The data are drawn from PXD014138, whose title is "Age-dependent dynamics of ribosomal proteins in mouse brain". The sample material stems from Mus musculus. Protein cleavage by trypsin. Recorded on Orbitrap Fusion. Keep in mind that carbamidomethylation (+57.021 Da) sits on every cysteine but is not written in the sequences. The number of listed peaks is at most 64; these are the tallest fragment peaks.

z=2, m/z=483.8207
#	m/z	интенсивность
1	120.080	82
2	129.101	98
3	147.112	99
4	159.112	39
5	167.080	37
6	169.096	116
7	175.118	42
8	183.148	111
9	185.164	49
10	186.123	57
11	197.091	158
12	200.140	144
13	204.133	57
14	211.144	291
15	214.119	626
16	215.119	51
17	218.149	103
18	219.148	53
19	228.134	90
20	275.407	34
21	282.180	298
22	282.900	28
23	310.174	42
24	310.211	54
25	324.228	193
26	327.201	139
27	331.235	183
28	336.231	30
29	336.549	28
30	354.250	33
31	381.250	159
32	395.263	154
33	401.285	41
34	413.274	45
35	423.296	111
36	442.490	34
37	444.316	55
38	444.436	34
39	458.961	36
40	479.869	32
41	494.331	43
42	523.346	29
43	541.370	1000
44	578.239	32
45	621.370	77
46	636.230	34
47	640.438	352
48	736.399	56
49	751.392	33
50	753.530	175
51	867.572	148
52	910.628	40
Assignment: VNIVPILAK (prob. 50%); alternatively VNIVPLIAK (prob. 50%)
Mass alone cannot separate the I and L versions.
Explained peaks for the first candidate: y1-H2O = 129.101, y1 = 147.112, internal PI-CO = 183.148, a2 = 186.123, b2-NH3 = 197.091, y2-H2O = 200.140, internal PI = 211.144, b2 = 214.119, y2 = 218.149, internal NI = 228.134, b3-NH3 = 310.174, internal IVP = 310.211, internal PIL = 324.228, b3 = 327.201, y3 = 331.235, internal PILA = 395.263, internal IVPI = 423.296, y4 = 444.316, y5 = 541.370, y6 = 640.438, y7 = 753.530, y8 = 867.572